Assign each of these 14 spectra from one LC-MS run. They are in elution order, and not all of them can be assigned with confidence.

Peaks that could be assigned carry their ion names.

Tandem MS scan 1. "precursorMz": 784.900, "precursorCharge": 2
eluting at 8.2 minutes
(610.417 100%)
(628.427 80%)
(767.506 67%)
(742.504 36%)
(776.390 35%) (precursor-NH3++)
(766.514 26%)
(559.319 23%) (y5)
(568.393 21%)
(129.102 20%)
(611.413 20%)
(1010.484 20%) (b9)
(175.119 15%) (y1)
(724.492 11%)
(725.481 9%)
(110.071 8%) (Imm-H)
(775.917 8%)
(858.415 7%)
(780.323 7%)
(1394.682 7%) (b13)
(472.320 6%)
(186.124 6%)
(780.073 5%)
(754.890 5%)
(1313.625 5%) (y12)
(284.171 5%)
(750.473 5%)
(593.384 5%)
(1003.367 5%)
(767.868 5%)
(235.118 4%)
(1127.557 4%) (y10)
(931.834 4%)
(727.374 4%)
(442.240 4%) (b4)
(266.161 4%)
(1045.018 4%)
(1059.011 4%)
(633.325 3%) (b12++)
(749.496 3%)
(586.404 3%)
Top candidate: VRGEGHMKDAAIER (0.90)
From protein: Cell division protein FtsA (ftsA, B2ULV3)

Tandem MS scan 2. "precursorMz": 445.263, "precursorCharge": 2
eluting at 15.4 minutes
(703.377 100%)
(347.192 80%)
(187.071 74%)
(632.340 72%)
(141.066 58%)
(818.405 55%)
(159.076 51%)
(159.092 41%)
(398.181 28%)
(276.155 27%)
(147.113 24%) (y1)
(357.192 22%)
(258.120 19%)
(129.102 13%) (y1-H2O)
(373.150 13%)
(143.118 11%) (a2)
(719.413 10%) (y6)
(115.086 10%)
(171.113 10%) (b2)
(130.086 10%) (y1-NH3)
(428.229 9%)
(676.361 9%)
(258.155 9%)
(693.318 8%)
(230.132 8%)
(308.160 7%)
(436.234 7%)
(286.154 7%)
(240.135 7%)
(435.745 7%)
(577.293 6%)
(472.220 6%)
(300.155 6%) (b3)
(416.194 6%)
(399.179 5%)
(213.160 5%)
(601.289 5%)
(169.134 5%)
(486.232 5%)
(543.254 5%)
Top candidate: GLEMLAKK (0.90)
From protein: Phospholipid/glycerol acyltransferase (Amuc_0339, B2UMX2)
Looks chimeric with: ADAWVAEK, charge 2, m/z 445.22; its peaks: 187.071 -> b2, 276.155 -> y2, 347.192 -> y3, 543.254 -> b5, 632.340 -> y5, 703.377 -> y6, 818.405 -> y7

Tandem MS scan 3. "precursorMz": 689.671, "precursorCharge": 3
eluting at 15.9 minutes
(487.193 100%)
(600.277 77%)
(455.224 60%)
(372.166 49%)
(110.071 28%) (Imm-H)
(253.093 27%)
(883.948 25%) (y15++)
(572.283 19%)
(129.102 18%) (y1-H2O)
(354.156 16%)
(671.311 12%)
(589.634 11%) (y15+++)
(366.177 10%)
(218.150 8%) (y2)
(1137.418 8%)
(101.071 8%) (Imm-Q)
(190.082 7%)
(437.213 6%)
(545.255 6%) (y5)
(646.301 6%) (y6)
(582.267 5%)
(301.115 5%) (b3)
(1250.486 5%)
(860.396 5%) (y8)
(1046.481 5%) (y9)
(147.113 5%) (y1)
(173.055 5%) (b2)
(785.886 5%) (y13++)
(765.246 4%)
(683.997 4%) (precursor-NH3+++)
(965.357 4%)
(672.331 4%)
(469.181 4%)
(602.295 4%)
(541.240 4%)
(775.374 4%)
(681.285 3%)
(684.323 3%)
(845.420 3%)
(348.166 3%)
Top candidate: DGQPVMKKHWDVTPDDAK (0.99)
From protein: L-fucose isomerase (fucI, B2UN39)

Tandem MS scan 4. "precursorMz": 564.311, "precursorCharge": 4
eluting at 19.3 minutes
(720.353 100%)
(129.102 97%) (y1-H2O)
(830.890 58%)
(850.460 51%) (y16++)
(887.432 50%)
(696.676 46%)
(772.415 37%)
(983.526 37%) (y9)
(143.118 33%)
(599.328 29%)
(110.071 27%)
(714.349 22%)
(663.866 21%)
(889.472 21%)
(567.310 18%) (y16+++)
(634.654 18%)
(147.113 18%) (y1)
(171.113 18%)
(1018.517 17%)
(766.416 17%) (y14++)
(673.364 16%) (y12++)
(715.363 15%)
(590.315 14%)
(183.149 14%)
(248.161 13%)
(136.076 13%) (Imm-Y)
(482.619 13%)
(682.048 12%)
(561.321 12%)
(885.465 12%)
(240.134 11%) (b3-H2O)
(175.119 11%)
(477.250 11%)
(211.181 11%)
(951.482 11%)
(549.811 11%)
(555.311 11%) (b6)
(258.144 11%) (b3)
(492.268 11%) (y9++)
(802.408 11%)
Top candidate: ISGSPLPASVYAKPAANETRPK (0.90)
From protein: Type-4 uracil-DNA glycosylase (Amuc_0551, B2UP19)

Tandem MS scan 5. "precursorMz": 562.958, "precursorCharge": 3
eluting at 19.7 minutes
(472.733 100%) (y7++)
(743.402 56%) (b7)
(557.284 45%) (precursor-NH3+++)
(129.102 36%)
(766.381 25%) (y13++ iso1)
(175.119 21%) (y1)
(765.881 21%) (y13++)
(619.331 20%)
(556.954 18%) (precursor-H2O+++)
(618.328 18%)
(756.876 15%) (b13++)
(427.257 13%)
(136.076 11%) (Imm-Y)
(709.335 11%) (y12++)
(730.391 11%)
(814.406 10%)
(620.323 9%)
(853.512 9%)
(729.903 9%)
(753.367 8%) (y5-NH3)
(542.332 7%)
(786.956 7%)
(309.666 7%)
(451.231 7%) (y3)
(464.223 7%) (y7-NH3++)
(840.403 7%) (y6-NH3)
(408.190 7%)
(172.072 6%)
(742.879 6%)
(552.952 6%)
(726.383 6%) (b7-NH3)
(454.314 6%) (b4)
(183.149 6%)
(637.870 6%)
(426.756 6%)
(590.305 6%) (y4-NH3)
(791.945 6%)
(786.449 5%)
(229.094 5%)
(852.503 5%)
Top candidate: RLALSSDSSYRFER (0.90)
From protein: Phenylalanine--tRNA ligase beta subunit (pheT, B2UP38)

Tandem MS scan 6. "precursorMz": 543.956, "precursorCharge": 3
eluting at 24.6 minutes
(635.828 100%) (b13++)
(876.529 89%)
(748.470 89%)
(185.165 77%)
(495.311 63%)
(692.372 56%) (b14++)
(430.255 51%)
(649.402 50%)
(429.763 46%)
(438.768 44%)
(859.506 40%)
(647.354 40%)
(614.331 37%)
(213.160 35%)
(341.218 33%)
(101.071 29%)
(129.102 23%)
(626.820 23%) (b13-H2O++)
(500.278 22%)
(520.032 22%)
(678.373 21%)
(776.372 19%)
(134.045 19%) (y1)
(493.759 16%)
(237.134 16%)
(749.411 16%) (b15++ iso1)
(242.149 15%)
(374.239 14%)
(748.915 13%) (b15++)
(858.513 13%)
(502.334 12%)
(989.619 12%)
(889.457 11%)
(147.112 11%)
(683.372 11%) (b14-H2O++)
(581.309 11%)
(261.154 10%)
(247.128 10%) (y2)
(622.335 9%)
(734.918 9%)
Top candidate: EGGRTVGAGRISEILD (0.60)
Looks chimeric with: VLQVFKLNK, charge 2, m/z 544.84; its peaks: 147.112 -> y1, 213.160 -> b2, 261.154 -> y2, 341.218 -> b3, 374.239 -> y3, 502.334 -> y4, 649.402 -> y5, 748.470 -> y6, 876.529 -> y7, 989.619 -> y8

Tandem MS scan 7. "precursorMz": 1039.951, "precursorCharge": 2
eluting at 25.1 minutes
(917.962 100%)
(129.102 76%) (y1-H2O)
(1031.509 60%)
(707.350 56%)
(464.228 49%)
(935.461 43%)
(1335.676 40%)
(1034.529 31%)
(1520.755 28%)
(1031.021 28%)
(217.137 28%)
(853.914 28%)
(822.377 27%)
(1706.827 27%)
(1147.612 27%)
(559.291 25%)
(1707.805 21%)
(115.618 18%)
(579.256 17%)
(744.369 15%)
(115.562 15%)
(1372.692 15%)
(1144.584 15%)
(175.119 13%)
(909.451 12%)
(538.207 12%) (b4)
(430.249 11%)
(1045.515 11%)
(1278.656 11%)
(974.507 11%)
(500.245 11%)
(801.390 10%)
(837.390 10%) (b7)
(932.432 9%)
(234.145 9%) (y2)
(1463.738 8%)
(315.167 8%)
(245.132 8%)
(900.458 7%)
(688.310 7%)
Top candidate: RYCDSVISGAEAYDDEASK (0.60)
Looks chimeric with: MIKGEGQGMLVLDKDMSAR, charge 2, m/z 1040.02; its peaks: 175.119 -> y1, 245.132 -> b2, 430.249 -> b4, 464.228 -> y4, 559.291 -> b5, 579.256 -> y5, 707.350 -> y6, 744.369 -> b7, 801.390 -> b8, 822.377 -> y7, 932.432 -> b9, 935.461 -> y8, 1034.529 -> y9, 1045.515 -> b10, 1144.584 -> b11, 1147.612 -> y10, 1278.656 -> y11, 1335.676 -> y12, 1372.692 -> b13, 1463.738 -> y13, 1520.755 -> y14, 1706.827 -> y16

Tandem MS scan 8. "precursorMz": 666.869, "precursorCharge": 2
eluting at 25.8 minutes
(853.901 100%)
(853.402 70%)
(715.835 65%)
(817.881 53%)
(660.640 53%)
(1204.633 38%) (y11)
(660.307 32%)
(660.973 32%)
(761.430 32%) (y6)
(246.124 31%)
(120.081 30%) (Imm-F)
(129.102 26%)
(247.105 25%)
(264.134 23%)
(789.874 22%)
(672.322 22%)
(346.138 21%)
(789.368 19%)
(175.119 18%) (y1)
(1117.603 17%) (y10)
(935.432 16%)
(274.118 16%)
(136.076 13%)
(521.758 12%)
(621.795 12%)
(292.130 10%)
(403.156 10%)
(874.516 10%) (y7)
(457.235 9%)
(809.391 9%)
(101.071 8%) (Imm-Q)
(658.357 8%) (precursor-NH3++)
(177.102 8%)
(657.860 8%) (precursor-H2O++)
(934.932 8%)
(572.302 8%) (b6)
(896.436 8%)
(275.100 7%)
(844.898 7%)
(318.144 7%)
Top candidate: KSGGELPTQLFR (0.90)
From protein: Histidine--tRNA ligase (Amuc_1397, B2UKU8)

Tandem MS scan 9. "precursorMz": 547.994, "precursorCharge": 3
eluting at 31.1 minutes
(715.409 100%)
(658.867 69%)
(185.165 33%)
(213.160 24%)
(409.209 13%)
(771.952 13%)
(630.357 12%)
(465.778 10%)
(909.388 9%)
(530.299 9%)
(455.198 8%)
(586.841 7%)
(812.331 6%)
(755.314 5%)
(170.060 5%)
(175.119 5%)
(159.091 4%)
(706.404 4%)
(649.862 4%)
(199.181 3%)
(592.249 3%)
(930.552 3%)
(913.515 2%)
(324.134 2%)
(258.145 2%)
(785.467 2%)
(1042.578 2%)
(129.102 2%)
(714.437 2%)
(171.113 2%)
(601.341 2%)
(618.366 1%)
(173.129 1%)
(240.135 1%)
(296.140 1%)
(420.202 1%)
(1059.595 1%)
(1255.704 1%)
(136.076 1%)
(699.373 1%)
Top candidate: unknown

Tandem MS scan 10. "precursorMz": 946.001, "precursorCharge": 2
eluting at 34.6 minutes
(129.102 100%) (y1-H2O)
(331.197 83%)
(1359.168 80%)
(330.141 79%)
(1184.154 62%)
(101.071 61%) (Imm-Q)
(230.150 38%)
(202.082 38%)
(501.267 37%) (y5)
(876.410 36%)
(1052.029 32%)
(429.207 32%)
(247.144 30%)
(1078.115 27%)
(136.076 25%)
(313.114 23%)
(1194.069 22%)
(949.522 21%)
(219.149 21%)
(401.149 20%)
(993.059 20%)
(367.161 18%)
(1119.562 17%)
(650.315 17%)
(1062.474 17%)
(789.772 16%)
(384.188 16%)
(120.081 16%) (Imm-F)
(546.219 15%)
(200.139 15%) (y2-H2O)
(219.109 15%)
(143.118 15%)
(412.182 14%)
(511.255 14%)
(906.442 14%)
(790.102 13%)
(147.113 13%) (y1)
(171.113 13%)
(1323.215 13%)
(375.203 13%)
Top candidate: NMLQSEFIKSVIPADAK (0.60)
Looks chimeric with: SNQVFVYTKPGMDITPTVMKELNKDAPEGFDPSK, charge 4, m/z 946.72; its peaks: 202.082 -> b2, 330.141 -> b3, 331.197 -> y3, 429.207 -> b4, 650.315 -> y6, 876.410 -> y8, 1062.474 -> y10

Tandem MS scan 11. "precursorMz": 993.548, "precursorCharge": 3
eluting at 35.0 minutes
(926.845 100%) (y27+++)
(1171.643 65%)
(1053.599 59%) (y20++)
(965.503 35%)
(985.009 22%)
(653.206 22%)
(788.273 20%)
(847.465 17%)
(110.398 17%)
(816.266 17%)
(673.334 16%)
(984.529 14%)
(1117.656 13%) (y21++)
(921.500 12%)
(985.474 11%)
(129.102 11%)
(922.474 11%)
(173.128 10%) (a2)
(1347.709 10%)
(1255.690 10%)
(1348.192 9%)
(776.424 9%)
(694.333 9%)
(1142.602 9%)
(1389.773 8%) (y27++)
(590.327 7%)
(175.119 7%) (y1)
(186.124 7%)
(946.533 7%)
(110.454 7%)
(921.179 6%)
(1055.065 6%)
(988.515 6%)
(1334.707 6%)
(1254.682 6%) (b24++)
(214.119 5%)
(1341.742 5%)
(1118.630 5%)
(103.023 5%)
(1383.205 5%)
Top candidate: SLPGCSSLKPGELAVFKANLERLPAPAGR (0.60)

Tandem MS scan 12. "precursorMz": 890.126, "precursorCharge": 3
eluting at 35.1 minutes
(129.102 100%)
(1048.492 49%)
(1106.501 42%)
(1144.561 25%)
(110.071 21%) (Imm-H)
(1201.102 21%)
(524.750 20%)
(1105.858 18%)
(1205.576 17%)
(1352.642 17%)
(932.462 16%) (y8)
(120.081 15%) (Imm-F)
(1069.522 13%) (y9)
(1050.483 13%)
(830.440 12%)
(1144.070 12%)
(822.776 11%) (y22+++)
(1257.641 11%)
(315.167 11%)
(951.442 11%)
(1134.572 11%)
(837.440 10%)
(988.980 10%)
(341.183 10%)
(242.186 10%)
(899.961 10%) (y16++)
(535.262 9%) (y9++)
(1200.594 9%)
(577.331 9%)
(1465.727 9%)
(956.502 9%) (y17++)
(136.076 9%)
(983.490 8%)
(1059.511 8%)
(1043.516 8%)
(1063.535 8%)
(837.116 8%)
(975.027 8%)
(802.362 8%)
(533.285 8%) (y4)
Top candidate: SDPDKTLIIISTSDIHGNLDNFPR (0.60)
Looks chimeric with: IKDCGGIDLQILGIGRTGHIGFNEPGSDDTTVTR, charge 4, m/z 889.71; its peaks: 242.186 -> b2, 577.331 -> y5, 951.442 -> y9, 1043.516 -> b10, 1048.492 -> y10

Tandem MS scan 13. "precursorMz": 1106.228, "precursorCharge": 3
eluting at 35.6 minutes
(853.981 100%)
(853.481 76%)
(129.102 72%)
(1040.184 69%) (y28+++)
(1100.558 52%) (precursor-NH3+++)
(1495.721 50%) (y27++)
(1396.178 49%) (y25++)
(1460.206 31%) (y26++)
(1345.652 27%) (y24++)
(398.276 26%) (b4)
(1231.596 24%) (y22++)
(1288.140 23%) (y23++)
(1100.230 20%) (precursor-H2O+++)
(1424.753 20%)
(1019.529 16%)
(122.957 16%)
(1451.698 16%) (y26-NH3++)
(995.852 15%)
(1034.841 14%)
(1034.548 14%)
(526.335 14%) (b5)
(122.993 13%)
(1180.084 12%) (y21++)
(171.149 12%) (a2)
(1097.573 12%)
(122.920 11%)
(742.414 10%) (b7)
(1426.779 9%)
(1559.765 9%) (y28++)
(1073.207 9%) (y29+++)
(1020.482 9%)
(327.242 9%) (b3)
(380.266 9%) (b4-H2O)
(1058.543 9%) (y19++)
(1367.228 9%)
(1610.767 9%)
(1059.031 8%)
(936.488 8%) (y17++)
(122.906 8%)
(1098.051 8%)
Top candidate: VVKAQTDLCNELMAQALKAQEEGRTEEVGR (0.90)
From protein: Protein translocase subunit SecA (secA, B2UPV6)

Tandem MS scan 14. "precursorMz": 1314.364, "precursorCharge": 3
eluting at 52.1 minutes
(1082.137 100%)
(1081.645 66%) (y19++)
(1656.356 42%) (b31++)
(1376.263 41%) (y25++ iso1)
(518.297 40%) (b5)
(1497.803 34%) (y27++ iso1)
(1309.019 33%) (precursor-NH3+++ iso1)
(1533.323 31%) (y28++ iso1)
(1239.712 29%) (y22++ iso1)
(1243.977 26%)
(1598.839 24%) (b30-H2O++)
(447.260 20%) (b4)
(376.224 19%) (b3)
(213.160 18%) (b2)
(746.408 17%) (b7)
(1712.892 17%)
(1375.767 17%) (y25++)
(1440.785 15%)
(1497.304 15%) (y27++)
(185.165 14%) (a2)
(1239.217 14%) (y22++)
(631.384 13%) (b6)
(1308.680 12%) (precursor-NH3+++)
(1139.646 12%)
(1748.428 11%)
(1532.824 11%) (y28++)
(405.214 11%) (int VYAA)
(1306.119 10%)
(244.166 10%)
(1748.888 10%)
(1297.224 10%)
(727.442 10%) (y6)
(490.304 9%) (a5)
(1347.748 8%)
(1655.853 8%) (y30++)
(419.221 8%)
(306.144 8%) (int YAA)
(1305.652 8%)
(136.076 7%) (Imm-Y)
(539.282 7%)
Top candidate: IVYAAIDMANEGTDSIDPLEVITRAIENAKPRVEVK (0.90)
From protein: Small ribosomal subunit protein uS7 (rpsG, B2UMU3)

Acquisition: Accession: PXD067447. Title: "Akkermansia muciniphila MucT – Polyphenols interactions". Species of origin: Akkermansia muciniphila ATCC BAA-835. The sample: strain: MucT (ATCC BAA-835); material: cells; medium: basal medium; treatment: vehicle control; time: 21 h. Digestion protease: trypsin. The spectra come from Orbitrap Exploris 480, and fragmentation was by HCD.